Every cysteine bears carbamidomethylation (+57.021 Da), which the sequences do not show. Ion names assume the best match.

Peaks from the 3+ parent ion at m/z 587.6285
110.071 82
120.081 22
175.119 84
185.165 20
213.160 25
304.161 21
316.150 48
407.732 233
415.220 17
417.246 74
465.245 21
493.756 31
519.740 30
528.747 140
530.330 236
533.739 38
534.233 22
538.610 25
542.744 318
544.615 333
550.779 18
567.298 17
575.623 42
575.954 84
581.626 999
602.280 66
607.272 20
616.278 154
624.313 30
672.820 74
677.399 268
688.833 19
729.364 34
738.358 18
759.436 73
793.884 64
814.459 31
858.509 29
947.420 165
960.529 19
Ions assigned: y1 +R (175.12), y2 +E (304.16), y3 +L (417.25), y4 +L (530.33), y5 +F (677.40), y6 +H (814.46), y6^2 (407.73), y7^2 +D (465.25), y8^2 +G (493.76), y9^2 +N (550.78), y10^2 +F (624.31), y11^2 +E (688.83), y13^3 +VR (544.62), b8 (947.42), b9^2 +H (542.74), b10^2 +F (616.28), b11^2 +L (672.82), b12^2 +L (729.36), b13^2 +E (793.88), b9-18^2 (533.74), b9-17^2 (534.23), b10-18^2 (607.27), prec-18^3 (581.63), imm. H (110.07), imm. F (120.08)
Possible sequences:
1. EVREFNGDHFLLER - confident
Modifications: none
Theoretical neutral mass: 1759.8642 Da
Intensity explained: 84%
Neutral mass: 1759.864 Da
Stretches of unproven order: V2-R3

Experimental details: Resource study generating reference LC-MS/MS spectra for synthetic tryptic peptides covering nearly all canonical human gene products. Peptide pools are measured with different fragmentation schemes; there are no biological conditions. The peptide ions were fragmented by HCD. The peptides are synthetic standards.